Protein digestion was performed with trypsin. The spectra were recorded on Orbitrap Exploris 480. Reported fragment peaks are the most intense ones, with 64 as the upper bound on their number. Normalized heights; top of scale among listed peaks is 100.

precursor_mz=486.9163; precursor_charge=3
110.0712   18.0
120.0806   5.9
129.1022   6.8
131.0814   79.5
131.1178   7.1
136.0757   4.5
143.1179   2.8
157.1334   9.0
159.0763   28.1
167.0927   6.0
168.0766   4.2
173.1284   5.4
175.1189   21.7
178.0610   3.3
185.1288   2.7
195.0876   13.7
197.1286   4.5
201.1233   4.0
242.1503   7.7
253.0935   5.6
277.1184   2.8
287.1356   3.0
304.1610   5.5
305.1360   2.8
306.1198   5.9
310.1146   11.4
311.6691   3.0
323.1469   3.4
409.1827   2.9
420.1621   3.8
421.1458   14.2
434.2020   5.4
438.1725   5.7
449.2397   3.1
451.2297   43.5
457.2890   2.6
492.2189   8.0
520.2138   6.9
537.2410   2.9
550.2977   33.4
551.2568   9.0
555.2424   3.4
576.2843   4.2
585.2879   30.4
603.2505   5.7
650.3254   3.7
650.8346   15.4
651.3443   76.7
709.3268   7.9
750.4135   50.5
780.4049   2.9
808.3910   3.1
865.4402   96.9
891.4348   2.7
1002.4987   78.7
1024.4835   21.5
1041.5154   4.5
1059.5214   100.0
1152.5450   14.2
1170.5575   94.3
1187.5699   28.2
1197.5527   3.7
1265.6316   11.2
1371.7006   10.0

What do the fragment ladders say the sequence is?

The neutral mass calculated from the precursor m/z 486.9163 and charge 3+ is 1457.727 Da.

y ladder as read from the C-terminus, with water plus a proton (19.018) as the base:
y1 175.1189: +156.1011 = R
y2 304.1610: +129.0421 = E
y3 451.2297: +147.0687 = F
y4 550.2977: +99.0680 = V
y5 651.3443: +101.0466 = T
y6 750.4135: +99.0692 = V
y7 865.4402: +115.0267 = D
y8 1002.4987: +137.0585 = H
y9 1059.5214: +57.0227 = G
y10 1187.5699: +128.0485 = Q
y12 1371.7006: +184.1307 = a gap (could be A + L/I, in either order)
Last y ion to whole peptide (MH+): 87.03 = S

Reading from the N-terminal end, the b series starts at a proton (1.007):
b2 159.0763: +158.0690 = a gap (could be A + S, or G + T, in either order)
b ion 709.3268: +550.2505 = a gap (residues unknown)
b ion 808.3910: +99.0642 = V

The complement of y 1371.7006 lies 71.04 from b 159.0763: A
The complement of y 1187.5699 lies 113.10 from b 159.0763: L/I

The match is SAIQGHDVTVFER (calculated mass 1457.726 Da). These steps cannot tell L from I.

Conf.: 0.99
Assigned peaks:
m/z 110.0712: immonium H
m/z 120.0806: immonium F
m/z 131.0814: a2
m/z 157.1334: int. AI-CO
m/z 159.0763: b2
m/z 167.0927: int. GH-CO
m/z 173.1284: int. VT-CO
m/z 175.1189: y1
m/z 185.1288: int. AI
m/z 195.0876: int. GH
m/z 201.1233: int. VT
m/z 242.1503: int. IQ
m/z 253.0935: int. HD
m/z 277.1184: int. FE
m/z 287.1356: y2-NH3
m/z 304.1610: y2
m/z 310.1146: int. GHD
m/z 323.1469: int. QGH
m/z 409.1827: int. GHDV
m/z 434.2020: y3-NH3
m/z 438.1725: int. QGHD
m/z 451.2297: y3
m/z 550.2977: y4
m/z 576.2843: b6-H2O
m/z 585.2879: y10-H2O++
m/z 650.8346: y11++
m/z 651.3443: y5
m/z 709.3268: b7
m/z 750.4135: y6
m/z 808.3910: b8
m/z 865.4402: y7
m/z 891.4348: b9-H2O
m/z 1002.4987: y8
m/z 1041.5154: y9-H2O
m/z 1059.5214: y9
m/z 1170.5575: y10-NH3
m/z 1187.5699: y10
m/z 1371.7006: y12